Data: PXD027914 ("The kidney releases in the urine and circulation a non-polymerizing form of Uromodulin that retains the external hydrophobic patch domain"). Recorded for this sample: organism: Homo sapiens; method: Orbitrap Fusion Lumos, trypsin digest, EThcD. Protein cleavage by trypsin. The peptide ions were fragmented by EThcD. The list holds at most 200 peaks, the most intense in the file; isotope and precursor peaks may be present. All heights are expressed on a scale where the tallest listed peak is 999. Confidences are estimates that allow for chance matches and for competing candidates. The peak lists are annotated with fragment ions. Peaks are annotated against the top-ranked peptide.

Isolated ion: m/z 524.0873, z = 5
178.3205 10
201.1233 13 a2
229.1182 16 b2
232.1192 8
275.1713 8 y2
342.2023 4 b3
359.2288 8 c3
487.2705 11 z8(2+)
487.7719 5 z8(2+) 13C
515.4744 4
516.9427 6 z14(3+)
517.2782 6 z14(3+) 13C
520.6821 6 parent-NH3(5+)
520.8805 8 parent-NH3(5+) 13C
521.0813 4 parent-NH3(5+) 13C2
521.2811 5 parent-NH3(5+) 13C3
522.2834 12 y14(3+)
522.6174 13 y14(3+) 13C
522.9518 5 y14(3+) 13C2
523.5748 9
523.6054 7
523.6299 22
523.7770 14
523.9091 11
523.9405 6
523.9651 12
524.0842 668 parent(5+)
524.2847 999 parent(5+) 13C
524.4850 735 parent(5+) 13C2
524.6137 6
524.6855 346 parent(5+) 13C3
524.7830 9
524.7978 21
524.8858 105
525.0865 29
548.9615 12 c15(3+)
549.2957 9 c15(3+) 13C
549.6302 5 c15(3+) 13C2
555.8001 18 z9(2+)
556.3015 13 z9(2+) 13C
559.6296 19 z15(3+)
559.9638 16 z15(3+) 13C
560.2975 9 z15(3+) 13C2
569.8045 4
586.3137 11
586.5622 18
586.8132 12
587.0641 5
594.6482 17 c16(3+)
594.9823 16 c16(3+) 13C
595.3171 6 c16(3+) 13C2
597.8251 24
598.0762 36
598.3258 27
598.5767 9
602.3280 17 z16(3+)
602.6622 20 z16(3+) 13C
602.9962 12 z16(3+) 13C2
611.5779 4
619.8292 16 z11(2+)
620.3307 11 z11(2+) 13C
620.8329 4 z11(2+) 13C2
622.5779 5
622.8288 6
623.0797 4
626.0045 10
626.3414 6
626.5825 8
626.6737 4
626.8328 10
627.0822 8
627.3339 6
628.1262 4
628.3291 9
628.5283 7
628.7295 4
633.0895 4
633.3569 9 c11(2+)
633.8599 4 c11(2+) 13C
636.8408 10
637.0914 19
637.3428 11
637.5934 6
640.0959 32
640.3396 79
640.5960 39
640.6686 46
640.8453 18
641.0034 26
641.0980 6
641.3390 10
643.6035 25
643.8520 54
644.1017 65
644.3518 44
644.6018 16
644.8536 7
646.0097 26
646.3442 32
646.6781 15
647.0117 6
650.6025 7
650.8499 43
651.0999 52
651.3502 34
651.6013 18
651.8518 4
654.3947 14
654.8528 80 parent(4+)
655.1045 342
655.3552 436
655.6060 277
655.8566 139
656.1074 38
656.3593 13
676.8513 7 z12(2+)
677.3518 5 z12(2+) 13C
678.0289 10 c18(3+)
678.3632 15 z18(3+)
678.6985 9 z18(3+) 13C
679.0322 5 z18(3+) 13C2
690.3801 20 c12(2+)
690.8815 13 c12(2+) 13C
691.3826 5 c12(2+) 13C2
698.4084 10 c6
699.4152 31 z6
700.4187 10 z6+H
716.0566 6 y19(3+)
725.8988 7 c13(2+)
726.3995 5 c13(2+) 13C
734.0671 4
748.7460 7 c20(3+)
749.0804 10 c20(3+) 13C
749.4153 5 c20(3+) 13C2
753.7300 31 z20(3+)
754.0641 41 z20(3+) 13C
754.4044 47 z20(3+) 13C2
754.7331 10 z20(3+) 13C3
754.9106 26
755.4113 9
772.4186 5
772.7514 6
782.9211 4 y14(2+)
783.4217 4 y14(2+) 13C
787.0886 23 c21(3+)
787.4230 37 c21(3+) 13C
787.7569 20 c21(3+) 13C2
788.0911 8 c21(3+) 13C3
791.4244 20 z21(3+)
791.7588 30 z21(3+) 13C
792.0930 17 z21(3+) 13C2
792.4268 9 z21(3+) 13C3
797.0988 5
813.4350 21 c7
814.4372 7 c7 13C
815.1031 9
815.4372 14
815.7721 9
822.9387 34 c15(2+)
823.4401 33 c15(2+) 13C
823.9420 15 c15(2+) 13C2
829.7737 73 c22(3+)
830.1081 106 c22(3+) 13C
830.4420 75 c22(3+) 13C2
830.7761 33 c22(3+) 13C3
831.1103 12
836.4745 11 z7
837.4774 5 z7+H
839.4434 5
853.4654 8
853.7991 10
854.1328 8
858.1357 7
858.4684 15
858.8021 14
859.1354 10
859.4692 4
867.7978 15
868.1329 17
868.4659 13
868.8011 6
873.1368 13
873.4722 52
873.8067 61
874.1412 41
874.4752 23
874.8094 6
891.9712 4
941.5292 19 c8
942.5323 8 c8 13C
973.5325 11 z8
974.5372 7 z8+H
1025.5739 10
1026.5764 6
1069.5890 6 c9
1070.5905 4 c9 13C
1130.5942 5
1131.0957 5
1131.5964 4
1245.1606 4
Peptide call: LDLEPIDKQVPNAGHHHLLVDQK
Probability correct: 0.90
Modifications: none
Theoretical neutral mass: 2615.3820 Da
Precursor error: +6.9 ppm
Share of listed intensity explained: 58%
Bonds covered: 19 of 22
Observed mass: 2615.400 Da